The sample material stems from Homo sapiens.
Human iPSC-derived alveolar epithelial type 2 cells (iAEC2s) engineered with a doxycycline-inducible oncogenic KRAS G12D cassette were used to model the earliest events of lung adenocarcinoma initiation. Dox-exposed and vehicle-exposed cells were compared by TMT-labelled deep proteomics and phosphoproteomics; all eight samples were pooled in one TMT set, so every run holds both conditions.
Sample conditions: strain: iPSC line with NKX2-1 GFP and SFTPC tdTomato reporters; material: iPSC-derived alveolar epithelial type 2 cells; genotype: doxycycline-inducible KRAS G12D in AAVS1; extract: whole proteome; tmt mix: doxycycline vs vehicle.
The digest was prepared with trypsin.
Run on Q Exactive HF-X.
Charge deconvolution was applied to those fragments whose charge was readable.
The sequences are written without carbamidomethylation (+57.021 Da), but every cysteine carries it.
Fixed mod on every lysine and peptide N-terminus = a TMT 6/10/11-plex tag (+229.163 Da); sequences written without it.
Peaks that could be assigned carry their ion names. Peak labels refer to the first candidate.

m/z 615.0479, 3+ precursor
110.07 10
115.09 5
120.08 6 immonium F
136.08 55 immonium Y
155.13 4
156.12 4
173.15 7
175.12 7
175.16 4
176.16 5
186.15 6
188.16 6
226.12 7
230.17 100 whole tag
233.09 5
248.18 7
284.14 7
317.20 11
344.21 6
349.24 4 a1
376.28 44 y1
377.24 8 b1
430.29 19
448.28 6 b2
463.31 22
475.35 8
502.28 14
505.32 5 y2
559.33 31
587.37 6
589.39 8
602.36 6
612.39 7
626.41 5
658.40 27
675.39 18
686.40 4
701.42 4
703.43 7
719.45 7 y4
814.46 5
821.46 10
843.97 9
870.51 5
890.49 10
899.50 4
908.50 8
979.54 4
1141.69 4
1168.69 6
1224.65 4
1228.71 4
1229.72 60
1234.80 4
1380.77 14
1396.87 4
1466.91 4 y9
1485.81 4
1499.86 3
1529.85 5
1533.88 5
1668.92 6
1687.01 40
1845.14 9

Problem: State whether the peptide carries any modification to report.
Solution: No, none.

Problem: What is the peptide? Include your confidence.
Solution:
* FAYGKVTLEK (confidence 0.99)

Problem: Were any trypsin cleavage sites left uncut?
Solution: The peptide has 1, after K5.

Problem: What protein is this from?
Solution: Beta-galactosidase (GLB1, P16278), residues 372 to 381.

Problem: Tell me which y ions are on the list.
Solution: y1, y2, y4 and y9.